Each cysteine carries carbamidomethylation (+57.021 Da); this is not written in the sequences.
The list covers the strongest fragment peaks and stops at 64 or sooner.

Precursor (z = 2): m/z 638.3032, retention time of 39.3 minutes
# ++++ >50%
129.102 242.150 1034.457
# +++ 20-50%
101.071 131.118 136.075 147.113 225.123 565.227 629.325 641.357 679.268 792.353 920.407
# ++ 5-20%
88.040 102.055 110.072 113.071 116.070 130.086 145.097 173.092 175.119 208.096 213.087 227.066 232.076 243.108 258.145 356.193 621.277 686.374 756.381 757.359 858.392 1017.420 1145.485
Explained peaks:
147.113	y(1)
565.227	y(4)
679.268	y(5)
792.353	y(6)
920.407	y(8)
1034.457	y(9)
242.150	b(2)
356.193	b(3)
129.102	y(1)-H2O
130.086	y(1)-NH3
258.145	y(2)-H2O
1017.420	y(9)-NH3
1145.485	y(10)-NH3
225.123	b(2)-NH3
243.108	int QN
101.071	immonium Q
102.055	immonium E
Ranked matches:
1) IQNGALNCEEK (99%)
Modified residues: only the fixed ones
Backbone bonds with an ion: 6 of 10
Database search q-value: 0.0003
From protein: Microtubule-actin cross-linking factor 1, isoforms 1/2/3/4 (Macf1, Q9QXZ0)
Protein positions: 436-446
Organism: Mus musculus
Order not shown by the fragments: I1-Q2, G4-A5, C8-E10

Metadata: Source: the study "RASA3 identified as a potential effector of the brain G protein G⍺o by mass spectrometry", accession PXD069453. The sample under study is from Mus musculus. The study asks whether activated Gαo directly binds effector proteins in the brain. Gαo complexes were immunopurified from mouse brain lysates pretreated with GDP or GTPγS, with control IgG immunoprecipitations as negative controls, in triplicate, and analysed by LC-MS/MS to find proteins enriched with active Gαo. The sample: material: whole brain lysate immunoprecipitate; treatment: anti-Gαo IP, GDP; dose: 100 µM nucleotide; extract: gel plug in-gel tryptic digest. Digestion was done with trypsin. Spectrometer: Q Exactive Plus.